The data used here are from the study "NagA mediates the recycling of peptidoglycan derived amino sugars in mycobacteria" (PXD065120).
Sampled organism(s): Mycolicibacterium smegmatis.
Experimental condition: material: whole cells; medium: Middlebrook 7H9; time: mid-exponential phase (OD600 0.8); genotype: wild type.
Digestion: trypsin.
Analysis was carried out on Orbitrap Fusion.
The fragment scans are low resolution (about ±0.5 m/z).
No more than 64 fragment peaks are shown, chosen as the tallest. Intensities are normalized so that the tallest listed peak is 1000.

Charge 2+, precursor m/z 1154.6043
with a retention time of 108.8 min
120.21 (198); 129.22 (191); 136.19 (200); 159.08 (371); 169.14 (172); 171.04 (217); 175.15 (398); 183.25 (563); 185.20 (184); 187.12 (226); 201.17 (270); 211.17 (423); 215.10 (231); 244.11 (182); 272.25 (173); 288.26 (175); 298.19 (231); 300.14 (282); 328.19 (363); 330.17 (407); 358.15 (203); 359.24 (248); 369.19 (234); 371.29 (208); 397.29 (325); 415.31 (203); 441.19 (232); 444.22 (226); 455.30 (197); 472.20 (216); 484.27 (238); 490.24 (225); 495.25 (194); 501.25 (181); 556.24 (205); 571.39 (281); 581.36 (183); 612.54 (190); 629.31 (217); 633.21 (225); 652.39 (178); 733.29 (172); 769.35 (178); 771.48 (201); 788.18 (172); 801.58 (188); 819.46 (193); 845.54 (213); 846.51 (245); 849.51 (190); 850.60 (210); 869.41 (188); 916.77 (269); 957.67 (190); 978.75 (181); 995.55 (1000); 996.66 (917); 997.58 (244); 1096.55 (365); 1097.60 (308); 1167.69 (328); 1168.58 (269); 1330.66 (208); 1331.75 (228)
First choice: LSFFPLWSYATPPAIELAER
Confidence in the match: probable, 90%
Modifications: none
Precursor error: +0.0 ppm
Share of listed intensity explained: 33%
Bond coverage: 8 of 19
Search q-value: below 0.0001
Measured neutral mass: 2307.194 Da
Order taken from the database: L1-S2, P5-S8, A14-E19
Explained peaks:
120.21 → immonium F
136.19 → immonium Y
159.08 → immonium W
175.15 → y1
183.25 → b2-H2O
201.17 → b2
330.17 → b3-H2O
358.15 → y3-NH3
495.25 → b4
801.58 → y7
995.55 → y9
1096.55 → y10
1097.60 → y10 isotope
1167.69 → y11
1168.58 → y11 isotope
1330.66 → y12